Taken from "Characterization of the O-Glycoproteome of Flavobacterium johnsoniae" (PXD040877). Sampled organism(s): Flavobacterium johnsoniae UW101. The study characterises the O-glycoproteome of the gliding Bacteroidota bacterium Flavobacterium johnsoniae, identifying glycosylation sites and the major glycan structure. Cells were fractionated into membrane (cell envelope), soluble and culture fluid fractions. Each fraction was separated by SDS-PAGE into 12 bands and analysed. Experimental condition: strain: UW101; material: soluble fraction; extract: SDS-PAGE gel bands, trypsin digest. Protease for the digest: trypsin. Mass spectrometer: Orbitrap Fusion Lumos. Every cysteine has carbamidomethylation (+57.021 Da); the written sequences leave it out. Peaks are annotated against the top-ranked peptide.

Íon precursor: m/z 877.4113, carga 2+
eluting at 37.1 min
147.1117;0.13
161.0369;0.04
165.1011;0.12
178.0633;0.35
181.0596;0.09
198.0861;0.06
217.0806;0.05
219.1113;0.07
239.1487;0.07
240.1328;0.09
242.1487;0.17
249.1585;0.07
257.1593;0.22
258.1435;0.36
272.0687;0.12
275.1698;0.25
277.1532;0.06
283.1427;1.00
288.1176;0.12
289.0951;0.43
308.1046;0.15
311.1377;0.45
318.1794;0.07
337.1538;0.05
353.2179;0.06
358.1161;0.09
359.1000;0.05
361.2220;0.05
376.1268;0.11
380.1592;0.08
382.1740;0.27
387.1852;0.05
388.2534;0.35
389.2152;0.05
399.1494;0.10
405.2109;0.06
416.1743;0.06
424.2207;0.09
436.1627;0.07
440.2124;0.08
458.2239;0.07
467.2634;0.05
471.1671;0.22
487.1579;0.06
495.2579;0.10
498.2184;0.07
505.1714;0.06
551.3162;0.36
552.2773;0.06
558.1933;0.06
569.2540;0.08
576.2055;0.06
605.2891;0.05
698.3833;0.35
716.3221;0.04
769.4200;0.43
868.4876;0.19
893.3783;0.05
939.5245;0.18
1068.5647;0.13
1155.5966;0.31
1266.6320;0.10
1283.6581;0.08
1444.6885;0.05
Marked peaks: y1+ 147.1117 | int. SE 217.0806 | int. AF 219.1113 | int. LQ 242.1487 | int. YL-CO 249.1585 | y2-H2O+ 257.1593 | y2-NH3+ 258.1435 | y2+ 275.1698 | int. YL 277.1532 | a2+ 283.1427 | int. SEA 288.1176 | int. CQ 289.0951 | int. FC 308.1046 | b2+ 311.1377 | int. VAF 318.1794 | int. CQS-H2O 358.1161 | int. CQS 376.1268 | int. AFY 382.1740 | int. SEAV 387.1852 | y3+ 388.2534 | int. AVAF 389.2152 | int. YLQ 405.2109 | int. QSEA 416.1743 | int. FYL 424.2207 | int. FCQ 436.1627 | b3+ 471.1671 | int. AFYL 495.2579 | int. CQSE 505.1714 | y4+ 551.3162 | int. FYLQ 552.2773 | y5+ 698.3833 | y6+ 769.4200 | y7+ 868.4876 | y8+ 939.5245 | y9+ 1068.5647 | y10+ 1155.5966 | y11-NH3+ 1266.6320 | y11+ 1283.6581
Potential peptides:
- YFCQSEAVAFYLQK (prob. 99%)
Molecular formula: C82H116N18O23S; Monoisotopic mass: 1752.8181 Da; Precursor error: -5.8 ppm; Matched intensity: 78%; Taxon: Flavobacterium johnsoniae; Order taken from the database: Y1-F2